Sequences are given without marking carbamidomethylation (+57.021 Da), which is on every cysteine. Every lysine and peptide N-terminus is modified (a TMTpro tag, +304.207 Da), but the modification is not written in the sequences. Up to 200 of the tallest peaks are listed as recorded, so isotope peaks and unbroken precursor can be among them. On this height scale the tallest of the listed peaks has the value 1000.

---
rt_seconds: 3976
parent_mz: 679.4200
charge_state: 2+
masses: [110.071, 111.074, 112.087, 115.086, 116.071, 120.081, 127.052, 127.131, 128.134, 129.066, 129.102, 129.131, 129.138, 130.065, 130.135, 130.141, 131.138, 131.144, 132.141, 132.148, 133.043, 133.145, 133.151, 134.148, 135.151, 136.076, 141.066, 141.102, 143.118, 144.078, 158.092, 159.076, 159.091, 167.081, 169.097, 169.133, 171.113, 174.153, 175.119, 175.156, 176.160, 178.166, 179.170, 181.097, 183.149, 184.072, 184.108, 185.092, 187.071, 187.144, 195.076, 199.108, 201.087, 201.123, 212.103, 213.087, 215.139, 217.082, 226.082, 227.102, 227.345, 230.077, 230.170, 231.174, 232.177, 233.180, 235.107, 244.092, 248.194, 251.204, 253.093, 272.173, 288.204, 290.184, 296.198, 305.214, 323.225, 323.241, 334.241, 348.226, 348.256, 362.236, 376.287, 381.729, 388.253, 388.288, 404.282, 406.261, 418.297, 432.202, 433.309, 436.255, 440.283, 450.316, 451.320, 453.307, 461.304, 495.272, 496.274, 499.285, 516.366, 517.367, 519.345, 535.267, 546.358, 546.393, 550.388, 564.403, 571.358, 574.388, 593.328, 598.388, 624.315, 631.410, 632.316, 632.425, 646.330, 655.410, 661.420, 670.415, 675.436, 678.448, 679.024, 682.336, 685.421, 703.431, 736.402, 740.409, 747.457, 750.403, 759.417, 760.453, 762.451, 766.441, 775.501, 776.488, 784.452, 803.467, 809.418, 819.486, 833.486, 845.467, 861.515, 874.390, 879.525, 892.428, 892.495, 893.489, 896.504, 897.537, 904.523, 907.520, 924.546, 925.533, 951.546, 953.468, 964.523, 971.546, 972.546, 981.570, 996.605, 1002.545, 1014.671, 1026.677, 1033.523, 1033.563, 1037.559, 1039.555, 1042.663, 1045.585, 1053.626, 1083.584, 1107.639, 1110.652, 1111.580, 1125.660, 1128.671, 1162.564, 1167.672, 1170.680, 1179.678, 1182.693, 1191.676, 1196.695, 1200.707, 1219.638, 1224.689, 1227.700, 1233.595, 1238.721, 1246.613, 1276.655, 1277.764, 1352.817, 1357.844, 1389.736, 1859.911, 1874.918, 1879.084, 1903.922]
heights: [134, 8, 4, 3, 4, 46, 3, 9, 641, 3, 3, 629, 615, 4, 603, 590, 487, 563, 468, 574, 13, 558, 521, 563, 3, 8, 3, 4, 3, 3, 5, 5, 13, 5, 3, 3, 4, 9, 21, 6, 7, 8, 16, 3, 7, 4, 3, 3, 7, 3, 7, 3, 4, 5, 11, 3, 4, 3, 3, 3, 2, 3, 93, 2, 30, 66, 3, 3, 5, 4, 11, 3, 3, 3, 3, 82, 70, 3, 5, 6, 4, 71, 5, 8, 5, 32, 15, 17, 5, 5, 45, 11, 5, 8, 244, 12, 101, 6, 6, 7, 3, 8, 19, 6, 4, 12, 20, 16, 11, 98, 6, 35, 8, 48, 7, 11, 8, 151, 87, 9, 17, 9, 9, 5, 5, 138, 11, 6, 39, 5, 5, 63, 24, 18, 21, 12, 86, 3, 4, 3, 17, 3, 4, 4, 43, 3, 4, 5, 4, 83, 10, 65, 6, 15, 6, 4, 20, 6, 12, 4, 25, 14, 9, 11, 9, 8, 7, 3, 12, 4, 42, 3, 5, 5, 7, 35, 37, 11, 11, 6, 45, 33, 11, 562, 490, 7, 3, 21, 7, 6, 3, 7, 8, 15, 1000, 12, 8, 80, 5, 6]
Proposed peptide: GVLEGFK
Confidence: 99%
Modifications: only the fixed ones | Calculated monoisotopic mass: 1356.8262 Da | Share of listed intensity explained: 68% | Backbone bonds with an ion: 6 of 6 | Protein match: Transforming, acidic coiled-coil containing protein 1 (Tacc1, A0ABK0LGK2) | Species: Rattus norvegicus | Observed mass: 1356.825 Da | Residues whose order the peaks leave open: none
Fragment assignments: imm(F) = 120.081, tag reporter = 127.131, tag reporter = 128.134, tag reporter = 129.131, tag reporter = 129.138, tag reporter = 130.135, tag reporter = 130.141, tag reporter = 131.138, tag reporter = 131.144, tag reporter = 132.141, tag reporter = 132.148, tag reporter = 133.145, tag reporter = 133.151, tag reporter = 134.148, tag reporter = 135.151, whole tag = 305.214, a1 = 334.241, b1 = 362.236, a2 = 433.309, y1 = 451.320, b2 = 461.304, a3 = 546.393, b3 = 574.388, y2 = 598.388, y3 = 655.410, precursor-H2O^2 = 670.415, a4 = 675.436, b4-H2O = 685.421, b4 = 703.431, b5 = 760.453, y4-H2O = 766.441, y4 = 784.452, y5-H2O = 879.525, y5 = 897.537, b6 = 907.520, y6 = 996.605

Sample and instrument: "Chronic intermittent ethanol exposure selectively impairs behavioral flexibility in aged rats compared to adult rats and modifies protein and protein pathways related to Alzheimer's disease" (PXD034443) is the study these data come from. Sample organism: Rattus norvegicus. Digest: trypsin. The instrument in this experiment was Q Exactive HF.